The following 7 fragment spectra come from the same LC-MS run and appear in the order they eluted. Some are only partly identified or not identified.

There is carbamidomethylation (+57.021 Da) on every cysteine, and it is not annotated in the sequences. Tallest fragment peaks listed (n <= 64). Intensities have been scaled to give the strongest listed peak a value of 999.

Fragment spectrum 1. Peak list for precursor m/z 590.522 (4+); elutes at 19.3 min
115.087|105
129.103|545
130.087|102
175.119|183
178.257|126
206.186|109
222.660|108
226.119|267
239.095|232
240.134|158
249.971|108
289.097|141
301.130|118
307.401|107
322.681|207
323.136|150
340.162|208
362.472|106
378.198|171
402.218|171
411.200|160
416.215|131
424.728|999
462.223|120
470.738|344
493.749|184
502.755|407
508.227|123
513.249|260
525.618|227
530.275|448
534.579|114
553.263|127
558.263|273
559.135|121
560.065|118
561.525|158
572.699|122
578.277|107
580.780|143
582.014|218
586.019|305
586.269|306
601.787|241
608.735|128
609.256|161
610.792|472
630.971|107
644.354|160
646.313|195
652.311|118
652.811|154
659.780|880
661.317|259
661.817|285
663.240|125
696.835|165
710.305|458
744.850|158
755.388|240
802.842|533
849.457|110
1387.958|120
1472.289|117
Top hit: KLCQPQNATTDSS(+79.97)PPREHGR (0.95)
Cleavages seen: 9 of 19; Stretches of unproven order: K1-C3, P5-Q6, N7-A8, D11-S12, P14-G19
Assignments:
175.119  y1 +R
424.728  y7^2
508.227  y8^2 +S(+79.97)
609.256  y10^2 +DS
659.780  y11^2 +T
710.305  y12^2 +T
802.842  y14^2 +NA
402.218  b3 +KLC
530.275  b4 +Q
755.388  b6 +PQ
378.198  b6^2
470.738  b8^2 +NA
416.215  y7-17^2
502.755  y9-98^2
610.792  y11-98^2
661.317  y12-98^2
696.835  y13-98^2
513.249  b4-17
462.223  b8-17^2
586.019  p-18^4
586.269  p-17^4
226.119  int QP
289.097  int CQ
340.162  int PQN
411.200  int PQNA
661.817  y12-98^2+i

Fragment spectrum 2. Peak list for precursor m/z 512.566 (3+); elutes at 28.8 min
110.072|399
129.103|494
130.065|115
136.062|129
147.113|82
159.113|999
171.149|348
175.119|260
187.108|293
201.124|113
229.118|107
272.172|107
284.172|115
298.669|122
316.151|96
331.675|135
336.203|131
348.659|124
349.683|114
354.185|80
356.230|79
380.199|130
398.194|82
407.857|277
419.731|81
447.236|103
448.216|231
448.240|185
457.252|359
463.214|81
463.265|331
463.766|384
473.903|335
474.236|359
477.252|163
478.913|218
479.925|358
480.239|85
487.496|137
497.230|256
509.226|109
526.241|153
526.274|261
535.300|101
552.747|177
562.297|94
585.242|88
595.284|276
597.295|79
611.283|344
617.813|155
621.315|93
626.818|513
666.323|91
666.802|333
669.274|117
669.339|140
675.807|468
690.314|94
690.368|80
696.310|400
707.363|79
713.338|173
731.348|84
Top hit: VVHGWQSS(+79.97)YQHK (0.45); else VVHGWQS(+79.97)SYQHK (0.45)
Same sequence; the site is what is uncertain.
Assignments under the best match:
147.113  y1 +K
284.172  y2 +H
669.274  y10^2
336.203  b3 +VVH
707.363  b6 +GWQ
354.185  b6^2
129.103  y1-18
731.348  y6-98
171.149  a2
110.072  imm H

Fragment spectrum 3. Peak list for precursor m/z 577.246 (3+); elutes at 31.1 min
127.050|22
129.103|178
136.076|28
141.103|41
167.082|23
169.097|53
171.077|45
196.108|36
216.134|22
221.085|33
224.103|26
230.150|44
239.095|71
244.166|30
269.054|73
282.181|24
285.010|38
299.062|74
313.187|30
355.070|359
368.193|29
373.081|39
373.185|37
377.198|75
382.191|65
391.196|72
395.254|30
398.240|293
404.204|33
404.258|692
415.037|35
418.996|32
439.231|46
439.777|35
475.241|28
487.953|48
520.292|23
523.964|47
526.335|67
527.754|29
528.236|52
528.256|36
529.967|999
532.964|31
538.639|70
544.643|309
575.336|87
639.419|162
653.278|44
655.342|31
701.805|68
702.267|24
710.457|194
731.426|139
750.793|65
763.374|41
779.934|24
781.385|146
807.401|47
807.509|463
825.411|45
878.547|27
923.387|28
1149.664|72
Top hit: TKPPPTYES(+79.97)EEEDK (0.50); else TKPPPT(+79.97)YESEEEDK (0.05)
Same sequence; the site is what is uncertain.
Assignments under the best match:
702.267  y11^2
750.793  y12^2 +P
230.150  b2 +TK
129.103  y1-18
653.278  y11-98^2
701.805  y12-98^2
136.076  imm Y

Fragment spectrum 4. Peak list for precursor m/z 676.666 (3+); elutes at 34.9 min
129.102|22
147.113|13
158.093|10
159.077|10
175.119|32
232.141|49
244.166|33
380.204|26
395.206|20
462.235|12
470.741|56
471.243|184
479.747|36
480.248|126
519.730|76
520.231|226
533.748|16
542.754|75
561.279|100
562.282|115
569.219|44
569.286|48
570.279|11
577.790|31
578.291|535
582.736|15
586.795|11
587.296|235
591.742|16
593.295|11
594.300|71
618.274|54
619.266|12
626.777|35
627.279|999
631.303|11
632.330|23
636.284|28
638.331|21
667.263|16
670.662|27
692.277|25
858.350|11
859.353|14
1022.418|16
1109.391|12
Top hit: QDSS(+79.97)PQKPQEPKPTGVPK (0.35); else QDSSPQKPQEPKPT(+79.97)GVPK (0.15); else QDS(+79.97)SPQKPQEPKPTGVPK (0.10)
Same sequence; the site is what is uncertain.
Assignments under the best match:
147.113  y1 +K
244.166  y2 +P
129.102  y1-18
670.662  p-18^3

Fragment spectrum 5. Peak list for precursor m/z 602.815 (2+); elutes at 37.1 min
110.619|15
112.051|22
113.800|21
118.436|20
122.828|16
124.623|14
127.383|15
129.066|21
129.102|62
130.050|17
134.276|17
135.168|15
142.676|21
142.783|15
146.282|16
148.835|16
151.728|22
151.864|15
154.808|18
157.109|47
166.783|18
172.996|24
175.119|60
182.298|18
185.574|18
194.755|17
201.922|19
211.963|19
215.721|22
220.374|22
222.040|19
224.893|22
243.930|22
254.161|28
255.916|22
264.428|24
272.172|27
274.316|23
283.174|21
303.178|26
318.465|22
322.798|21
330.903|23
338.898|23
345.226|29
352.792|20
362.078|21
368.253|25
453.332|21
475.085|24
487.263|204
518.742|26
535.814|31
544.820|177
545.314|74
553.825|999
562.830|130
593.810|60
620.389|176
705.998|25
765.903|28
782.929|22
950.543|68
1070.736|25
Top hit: RPLIAS(+79.97)PSQR (0.99)
Cleavages seen: 4 of 9; Stretches of unproven order: R1-P2, L3-S6, P7-S8
Assignments:
175.119  y1 +R
303.178  y2 +Q
487.263  y4 +PS
254.161  b2 +RP
157.109  y1-18
950.543  y9-98
620.389  b6-98
553.825  p-98^2
593.810  p-18^2

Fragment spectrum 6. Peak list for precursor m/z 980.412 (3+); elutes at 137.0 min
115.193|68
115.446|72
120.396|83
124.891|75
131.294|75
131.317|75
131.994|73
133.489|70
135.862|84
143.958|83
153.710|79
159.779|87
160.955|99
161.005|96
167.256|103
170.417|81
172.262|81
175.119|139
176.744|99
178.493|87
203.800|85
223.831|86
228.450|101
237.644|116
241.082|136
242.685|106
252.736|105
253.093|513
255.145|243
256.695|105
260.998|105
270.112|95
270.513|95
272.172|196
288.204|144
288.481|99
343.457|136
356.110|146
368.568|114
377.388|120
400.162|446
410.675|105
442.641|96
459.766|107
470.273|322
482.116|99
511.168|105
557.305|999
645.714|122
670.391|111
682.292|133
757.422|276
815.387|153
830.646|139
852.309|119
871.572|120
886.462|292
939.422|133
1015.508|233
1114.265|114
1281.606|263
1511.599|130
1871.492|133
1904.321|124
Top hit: DHFPIEEAEEEDTS(+79.97)SQEESISPTPR (0.35); else DHFPIEEAEEEDTSS(+79.97)QEESISPTPR (0.30); else DHFPIEEAEEEDT(+79.97)SSQEESISPTPR (0.20)
Same sequence; the site is what is uncertain.
Assignments under the best match:
175.119  y1 +R
272.172  y2 +P
470.273  y4 +PT
557.305  y5 +S
670.391  y6 +I
757.422  y7 +S
886.462  y8 +E
1015.508  y9 +E
253.093  b2 +DH
400.162  b3 +F
939.422  b8
255.145  y2-17

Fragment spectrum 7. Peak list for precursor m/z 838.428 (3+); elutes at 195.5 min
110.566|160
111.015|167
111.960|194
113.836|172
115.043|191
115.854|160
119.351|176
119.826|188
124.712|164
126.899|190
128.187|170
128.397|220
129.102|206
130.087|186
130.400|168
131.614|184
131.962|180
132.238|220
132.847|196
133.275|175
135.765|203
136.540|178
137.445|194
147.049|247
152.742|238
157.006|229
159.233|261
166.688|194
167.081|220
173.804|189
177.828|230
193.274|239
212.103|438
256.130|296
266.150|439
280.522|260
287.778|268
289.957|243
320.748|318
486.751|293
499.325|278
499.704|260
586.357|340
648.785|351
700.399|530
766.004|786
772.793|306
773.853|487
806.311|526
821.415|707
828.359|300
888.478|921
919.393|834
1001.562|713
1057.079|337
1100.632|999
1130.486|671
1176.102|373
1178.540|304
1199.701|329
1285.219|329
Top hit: LPS(+79.97)QGNELPNPSVVLSTNSPAALK (0.90)
Cleavages seen: 10 of 23; Stretches of unproven order: L1-E7, P9-N10, P11-S12, S16-T17, P20-K24
Assignments:
499.325  y5
586.357  y6 +S
700.399  y7 +N
888.478  y9 +ST
1001.562  y10 +L
1100.632  y11 +V
1199.701  y12 +V
806.311  b7
919.393  b8 +L
1130.486  b10 +PN
129.102  y1-18
130.087  y1-17
821.415  b8-98
256.130  int SPA

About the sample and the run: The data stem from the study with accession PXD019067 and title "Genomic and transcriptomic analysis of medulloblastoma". The sample was sourced from Mus musculus. Experimental condition: material: cerebellar neural progenitor cells (primary culture); extract: phosphopeptides. Digestion protease: trypsin. Acquisition was done on LTQ Orbitrap Elite.